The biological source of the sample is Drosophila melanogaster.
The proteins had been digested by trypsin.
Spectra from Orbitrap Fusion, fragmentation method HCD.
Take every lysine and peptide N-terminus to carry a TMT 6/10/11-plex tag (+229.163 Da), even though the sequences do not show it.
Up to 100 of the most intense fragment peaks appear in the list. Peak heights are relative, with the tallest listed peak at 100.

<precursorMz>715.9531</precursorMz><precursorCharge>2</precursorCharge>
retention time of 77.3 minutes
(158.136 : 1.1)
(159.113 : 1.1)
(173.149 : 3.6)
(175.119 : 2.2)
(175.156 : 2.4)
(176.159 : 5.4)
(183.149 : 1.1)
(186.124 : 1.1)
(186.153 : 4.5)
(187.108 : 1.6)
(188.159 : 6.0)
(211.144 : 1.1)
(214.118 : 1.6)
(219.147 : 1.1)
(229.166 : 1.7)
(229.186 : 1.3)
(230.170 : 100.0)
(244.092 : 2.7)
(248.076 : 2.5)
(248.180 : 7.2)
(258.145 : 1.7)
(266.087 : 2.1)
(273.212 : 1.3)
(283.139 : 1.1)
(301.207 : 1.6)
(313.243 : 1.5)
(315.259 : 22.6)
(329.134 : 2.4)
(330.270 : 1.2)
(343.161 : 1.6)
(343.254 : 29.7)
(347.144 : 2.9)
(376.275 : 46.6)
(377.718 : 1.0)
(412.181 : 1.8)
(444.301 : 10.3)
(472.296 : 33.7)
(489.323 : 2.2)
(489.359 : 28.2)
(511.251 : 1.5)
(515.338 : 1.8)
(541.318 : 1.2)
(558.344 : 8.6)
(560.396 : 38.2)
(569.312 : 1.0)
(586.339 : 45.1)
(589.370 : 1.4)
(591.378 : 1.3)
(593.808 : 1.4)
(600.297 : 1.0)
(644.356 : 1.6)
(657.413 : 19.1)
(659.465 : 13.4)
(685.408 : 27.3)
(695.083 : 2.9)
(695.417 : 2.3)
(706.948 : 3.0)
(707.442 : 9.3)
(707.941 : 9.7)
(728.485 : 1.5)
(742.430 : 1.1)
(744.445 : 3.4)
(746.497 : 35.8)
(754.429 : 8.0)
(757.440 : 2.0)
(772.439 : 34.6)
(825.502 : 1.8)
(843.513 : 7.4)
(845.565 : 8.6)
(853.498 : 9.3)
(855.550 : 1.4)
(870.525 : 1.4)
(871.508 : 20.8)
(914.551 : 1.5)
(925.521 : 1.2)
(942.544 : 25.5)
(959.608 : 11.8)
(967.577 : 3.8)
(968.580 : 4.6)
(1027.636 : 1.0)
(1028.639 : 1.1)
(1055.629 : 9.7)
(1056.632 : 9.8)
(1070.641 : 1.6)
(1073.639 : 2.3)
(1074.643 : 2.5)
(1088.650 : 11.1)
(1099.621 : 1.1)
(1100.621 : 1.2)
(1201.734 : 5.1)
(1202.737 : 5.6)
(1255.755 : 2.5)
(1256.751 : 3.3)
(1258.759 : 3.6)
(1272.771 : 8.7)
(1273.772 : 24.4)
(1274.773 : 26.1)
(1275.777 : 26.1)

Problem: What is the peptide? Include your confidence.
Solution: LENVSVALK - 0.99

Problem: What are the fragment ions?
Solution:
tag ion 230.170
y1 376.275
b3 586.339
y3 560.396
y5 746.497
b5 772.439
b2 472.296
b1 343.254
y2 489.359
b4 685.408
b7 942.544
a1 315.259
b6 871.508
a4 657.413
y4 659.465
y7 959.608
y8 1088.650
a2 444.301
b8+i 1056.632
precursor-NH3²⁺+i 707.941
b8 1055.629
precursor-NH3²⁺ 707.442
b6-H2O 853.498
a3 558.344
y6 845.565
b5-H2O 754.429
a6 843.513
a5 744.445
precursor-H2O²⁺ 706.948
internal EN 244.092
internal SVA 258.145
y8-H2O 1070.641
internal VS 187.108
internal ENV 343.161
internal NV 214.118
y5-H2O 728.485
a7 914.551
b7-NH3 925.521
internal VS-CO 159.113
a8+i 1028.639
internal NV-CO 186.124
a8 1027.636
b3-NH3 569.312

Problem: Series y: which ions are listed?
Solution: y1, y2, y3, y4, y5, y6, y7 and y8.